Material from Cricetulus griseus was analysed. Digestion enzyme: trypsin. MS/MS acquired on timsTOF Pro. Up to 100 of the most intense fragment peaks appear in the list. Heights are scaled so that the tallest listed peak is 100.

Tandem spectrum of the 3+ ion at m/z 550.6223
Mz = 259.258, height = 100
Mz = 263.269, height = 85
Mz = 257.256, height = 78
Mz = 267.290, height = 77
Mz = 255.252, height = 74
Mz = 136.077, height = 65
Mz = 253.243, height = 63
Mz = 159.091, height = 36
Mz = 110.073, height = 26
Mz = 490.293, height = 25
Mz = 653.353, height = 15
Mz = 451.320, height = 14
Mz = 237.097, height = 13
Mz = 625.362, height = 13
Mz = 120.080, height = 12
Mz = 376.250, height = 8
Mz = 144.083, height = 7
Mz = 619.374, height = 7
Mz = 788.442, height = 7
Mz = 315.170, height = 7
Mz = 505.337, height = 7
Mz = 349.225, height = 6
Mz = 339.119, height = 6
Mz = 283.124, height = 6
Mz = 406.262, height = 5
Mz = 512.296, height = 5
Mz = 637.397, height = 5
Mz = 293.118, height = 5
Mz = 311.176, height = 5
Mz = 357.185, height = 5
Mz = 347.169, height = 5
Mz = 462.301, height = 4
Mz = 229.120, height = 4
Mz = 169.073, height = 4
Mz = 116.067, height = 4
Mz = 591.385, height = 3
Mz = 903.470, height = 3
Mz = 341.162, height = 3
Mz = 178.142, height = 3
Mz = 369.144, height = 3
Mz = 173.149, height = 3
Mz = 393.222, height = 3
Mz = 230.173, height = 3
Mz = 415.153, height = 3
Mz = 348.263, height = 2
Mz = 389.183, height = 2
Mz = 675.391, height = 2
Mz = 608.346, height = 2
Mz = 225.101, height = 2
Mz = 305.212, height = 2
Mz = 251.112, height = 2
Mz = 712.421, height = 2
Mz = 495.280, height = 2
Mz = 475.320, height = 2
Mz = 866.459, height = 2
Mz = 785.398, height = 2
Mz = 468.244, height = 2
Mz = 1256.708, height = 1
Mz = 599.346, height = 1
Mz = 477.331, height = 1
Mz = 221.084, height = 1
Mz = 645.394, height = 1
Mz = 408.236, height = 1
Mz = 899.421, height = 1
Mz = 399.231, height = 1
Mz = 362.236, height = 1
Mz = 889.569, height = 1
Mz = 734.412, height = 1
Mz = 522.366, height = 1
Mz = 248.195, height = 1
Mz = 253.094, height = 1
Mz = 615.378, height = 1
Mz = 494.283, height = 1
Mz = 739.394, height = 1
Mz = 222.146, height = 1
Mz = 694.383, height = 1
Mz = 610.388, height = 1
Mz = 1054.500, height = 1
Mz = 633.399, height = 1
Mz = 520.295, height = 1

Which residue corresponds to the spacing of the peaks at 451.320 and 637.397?
Delta = 186.077; match: tryptophan (W) (residue mass 186.079).

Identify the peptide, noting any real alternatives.
[TMTpro]-ANYMDNWK[TMTpro]
Assignment confidence: 99%

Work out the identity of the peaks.
136.08 = imm Y, 159.09 = imm W, 305.21 = intact tag, 376.25 = b1, 451.32 = y1, 462.30 = a2, 490.29 = b2, 625.36 = a3, 637.40 = y2, 653.35 = b3, 734.41 = y3-NH3, 866.46 = y4, 899.42 = b5

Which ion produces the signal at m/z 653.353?
m/z 653.353 represents b3, namely the first 3 residues (ANY), charge 1+.